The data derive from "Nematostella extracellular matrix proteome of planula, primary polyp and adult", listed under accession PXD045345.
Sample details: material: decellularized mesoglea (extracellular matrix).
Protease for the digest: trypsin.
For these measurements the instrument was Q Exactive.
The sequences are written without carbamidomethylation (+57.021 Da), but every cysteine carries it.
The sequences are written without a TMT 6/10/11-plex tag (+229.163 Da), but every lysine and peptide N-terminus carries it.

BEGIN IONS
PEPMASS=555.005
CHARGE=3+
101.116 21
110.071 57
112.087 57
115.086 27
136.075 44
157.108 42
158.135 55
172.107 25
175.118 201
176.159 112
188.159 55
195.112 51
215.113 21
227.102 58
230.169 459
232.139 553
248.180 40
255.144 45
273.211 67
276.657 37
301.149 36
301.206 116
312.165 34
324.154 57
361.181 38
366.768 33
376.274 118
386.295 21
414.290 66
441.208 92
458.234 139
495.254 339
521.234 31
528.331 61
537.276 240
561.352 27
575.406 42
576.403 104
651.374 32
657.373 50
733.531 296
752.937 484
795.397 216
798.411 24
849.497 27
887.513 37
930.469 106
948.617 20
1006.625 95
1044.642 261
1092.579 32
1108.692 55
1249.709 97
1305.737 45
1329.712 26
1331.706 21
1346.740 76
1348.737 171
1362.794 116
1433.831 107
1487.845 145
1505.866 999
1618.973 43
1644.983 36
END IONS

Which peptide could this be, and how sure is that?
AINEGTDKK, almost certain, 99%

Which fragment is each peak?
230.169 whole tag, 273.211 a1, 301.206 b1, 376.274 y1, 386.295 a2, 414.290 b2, 528.331 b3, 657.373 b4, 733.531 y2, 798.411 b6-NH3, 930.469 b7, 1006.625 y5, 1249.709 y7, 1362.794 y8